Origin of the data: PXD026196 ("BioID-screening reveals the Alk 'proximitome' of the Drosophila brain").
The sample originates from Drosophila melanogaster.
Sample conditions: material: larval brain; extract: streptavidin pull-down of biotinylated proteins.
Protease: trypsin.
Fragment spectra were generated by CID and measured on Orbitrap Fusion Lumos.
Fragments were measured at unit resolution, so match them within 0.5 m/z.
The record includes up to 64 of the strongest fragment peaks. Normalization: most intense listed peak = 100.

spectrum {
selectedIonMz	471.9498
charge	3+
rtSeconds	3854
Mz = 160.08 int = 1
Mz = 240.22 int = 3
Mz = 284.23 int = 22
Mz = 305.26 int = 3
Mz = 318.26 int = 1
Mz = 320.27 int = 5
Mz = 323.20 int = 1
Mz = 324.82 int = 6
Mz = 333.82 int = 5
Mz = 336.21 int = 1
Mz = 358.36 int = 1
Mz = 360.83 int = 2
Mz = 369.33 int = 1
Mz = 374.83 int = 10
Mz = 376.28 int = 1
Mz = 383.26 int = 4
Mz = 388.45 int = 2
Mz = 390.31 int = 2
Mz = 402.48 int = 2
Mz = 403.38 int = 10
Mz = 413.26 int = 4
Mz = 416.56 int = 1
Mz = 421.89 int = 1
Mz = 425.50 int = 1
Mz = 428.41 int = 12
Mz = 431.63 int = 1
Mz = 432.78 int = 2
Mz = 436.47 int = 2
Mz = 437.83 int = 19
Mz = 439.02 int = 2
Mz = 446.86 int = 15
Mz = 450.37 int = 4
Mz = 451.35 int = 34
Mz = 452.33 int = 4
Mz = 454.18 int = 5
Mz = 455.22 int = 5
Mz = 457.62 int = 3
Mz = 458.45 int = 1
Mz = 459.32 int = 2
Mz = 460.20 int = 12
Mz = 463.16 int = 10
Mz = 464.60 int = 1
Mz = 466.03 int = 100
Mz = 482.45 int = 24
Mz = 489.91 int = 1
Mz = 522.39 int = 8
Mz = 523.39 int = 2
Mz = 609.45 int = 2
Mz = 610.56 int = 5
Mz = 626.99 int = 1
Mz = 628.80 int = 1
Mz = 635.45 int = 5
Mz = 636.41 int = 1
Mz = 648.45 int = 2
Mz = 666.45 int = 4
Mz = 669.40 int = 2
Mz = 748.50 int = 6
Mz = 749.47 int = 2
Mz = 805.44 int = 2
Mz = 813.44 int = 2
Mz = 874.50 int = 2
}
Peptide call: (tmtpro)-SGWLGSAK(tmtpro) (prob. 0.98)
Molecular formula: C52[13C]14H106N12[15N]4O17
Calculated monoisotopic mass: 1412.8273 Da
Precursor mass error: +0.2 ppm
Share of listed intensity explained: 67%
Residues the ladder does not order: S1-W3
Ion assignments:
451.35 → y1
522.39 → y2
305.26 → y3++
666.45 → y4
333.82 → y4++
390.31 → y5++
635.45 → b3
748.50 → b4
374.83 → b4++
805.44 → b5
403.38 → b5++
446.86 → b6++
482.45 → b7++
324.82 → y4-H2O++
874.50 → b6-H2O
437.83 → b6-H2O++
466.03 → precursor-H2O+++
452.33 → y1 13C
523.39 → y2 13C
636.41 → b3 13C
749.47 → b4 13C